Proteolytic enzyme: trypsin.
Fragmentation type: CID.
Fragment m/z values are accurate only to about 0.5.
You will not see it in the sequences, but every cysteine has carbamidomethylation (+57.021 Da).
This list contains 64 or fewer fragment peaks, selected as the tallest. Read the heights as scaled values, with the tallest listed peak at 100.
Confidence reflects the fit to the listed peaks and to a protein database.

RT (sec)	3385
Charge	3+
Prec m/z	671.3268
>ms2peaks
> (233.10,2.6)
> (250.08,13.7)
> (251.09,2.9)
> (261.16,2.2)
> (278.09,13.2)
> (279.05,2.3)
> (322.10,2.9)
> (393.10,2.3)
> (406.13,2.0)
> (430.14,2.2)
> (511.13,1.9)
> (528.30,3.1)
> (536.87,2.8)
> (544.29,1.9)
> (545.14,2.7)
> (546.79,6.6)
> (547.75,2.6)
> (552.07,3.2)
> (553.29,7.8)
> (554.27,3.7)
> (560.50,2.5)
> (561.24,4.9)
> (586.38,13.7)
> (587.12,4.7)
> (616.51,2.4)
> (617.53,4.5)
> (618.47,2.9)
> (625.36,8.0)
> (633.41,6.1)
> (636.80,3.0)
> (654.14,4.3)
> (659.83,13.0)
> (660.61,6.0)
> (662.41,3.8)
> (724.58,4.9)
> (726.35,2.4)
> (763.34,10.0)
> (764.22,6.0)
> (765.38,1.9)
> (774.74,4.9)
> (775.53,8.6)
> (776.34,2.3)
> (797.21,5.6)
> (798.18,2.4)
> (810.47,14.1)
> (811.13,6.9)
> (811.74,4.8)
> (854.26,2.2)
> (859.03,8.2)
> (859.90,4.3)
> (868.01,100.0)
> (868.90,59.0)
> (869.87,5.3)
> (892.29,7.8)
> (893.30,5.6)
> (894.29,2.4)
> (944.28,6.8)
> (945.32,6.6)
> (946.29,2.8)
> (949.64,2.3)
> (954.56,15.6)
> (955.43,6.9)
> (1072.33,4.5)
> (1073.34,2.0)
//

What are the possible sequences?
NYDATNVKDVESDMGILK - 99%

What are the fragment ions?
a2 (250.08), b2 (278.09), b3 (393.10), y4 (430.14), y5 (561.24), b11(2+) (625.36), b12-H2O(2+) (659.83), y13(2+) (724.58), b13(2+) (726.35), y7 (763.34), y7 M+1 (764.22), y15(2+) (810.47), y16-H2O(2+) (859.03), y16(2+) (868.01), y8 (892.29), y8 M+1 (893.30), y17(2+) (949.64)

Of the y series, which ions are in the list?
y4, y5, y7, y8, y13, y15, y16 and y17.

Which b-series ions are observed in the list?
b2, b3, b11 and b13.

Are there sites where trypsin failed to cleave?
n = 1; after K8.